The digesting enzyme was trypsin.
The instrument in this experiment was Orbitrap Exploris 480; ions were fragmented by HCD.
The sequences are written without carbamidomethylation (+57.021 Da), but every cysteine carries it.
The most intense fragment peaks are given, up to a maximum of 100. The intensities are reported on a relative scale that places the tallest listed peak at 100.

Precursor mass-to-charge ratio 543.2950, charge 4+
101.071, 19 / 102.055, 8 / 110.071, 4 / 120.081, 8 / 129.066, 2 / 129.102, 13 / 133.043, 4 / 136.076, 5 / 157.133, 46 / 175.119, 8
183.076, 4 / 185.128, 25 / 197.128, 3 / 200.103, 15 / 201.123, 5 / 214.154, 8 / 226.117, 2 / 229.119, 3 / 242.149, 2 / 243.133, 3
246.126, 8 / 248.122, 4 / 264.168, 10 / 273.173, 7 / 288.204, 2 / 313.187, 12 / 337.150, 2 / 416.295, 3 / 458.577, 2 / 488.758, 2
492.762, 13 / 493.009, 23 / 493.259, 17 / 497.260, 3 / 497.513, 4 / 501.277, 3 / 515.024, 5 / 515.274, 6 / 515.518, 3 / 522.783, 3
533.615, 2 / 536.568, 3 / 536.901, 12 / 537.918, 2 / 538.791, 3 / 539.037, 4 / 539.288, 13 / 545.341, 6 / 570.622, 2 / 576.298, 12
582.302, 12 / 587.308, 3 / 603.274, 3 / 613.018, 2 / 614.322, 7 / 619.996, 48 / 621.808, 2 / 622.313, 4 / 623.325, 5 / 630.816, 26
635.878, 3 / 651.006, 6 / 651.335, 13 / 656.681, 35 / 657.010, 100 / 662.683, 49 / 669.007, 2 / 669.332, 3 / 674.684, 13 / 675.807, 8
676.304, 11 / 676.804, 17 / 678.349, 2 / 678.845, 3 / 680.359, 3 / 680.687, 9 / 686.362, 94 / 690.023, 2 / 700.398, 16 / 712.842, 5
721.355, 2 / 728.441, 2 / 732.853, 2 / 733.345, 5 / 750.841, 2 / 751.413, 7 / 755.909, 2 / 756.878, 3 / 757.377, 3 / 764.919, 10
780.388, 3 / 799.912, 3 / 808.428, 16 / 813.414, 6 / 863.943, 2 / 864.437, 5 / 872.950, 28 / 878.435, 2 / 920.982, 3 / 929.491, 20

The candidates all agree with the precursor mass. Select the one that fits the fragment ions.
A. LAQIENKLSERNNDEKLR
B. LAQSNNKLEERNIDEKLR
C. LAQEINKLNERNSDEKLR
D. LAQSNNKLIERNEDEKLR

Option: A; peptide: LAQIENKLSERNNDEKLR. b and y ions matched in the spectrum: 23 for A, 14 for B, 19 for C and 14 for D.

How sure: 99%
Matched peaks:
175.12  y1
288.20  y2
416.30  y3
545.34  y4
273.17  y4^2
522.78  y8^2
587.31  y9^2
630.82  y10^2
458.58  y11^3
751.41  y12^2
501.28  y12^3
808.43  y13^2
539.29  y13^3
872.95  y14^2
582.30  y14^3
929.49  y15^2
620.00  y15^3
662.68  y16^3
497.26  y16^4
686.36  y17^3
515.02  y17^4
185.13  b2
313.19  b3
755.91  b13^2
813.41  b14^2
264.17  y4-18^2
757.38  y6-17
621.81  y10-18^2
678.35  y11-18^2
678.85  y11-17^2
799.91  y13-17^2
863.94  y14-18^2
864.44  y14-17^2
920.98  y15-17^2
157.13  a2
538.79  precursor-18^4
539.04  precursor-17^4
200.10  int AQ
201.12  int LS
214.15  int QI-28
242.15  int QI
243.13  int IE
101.07  immonium Q
102.06  immonium E
497.51  y16^4 13C
515.27  y17^4 13C